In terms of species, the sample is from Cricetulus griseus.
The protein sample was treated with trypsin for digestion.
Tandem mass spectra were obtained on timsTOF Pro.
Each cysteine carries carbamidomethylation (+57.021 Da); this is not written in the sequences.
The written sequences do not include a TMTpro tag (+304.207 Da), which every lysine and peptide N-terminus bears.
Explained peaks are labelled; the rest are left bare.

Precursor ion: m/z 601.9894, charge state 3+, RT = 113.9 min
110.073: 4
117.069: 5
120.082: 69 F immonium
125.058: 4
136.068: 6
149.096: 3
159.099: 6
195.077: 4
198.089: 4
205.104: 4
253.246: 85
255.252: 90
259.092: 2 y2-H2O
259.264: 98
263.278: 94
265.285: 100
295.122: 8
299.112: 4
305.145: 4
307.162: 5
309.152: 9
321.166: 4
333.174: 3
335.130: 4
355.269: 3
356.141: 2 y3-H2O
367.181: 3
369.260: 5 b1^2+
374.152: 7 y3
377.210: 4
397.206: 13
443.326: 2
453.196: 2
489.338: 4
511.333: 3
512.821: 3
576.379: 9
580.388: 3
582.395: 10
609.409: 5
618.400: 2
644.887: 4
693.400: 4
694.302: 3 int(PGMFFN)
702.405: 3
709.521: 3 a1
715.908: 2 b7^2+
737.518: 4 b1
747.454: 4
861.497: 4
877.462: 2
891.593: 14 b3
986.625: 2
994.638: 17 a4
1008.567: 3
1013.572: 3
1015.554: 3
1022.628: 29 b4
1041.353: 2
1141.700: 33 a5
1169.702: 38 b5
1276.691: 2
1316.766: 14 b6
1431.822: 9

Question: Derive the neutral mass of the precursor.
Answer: Mass (neutral) 1802.946 Da, computed as (m/z − 1.00728) × 3.

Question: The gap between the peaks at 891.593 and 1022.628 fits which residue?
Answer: The gap equals 131.035 and corresponds to methionine (M), which has a residue mass of 131.040.

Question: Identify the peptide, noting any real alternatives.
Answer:
- KPGMFFNPEE - 98%

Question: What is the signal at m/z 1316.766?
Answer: The peak at m/z 1316.766 comes from b6, that is, the first 6 residues (KPGMFF), charge 1+.

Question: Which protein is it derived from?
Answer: Glucose-6-phosphate 1-dehydrogenase (G6PD, O55044), residues 408 to 417; number of other genes with the same peptide: 2.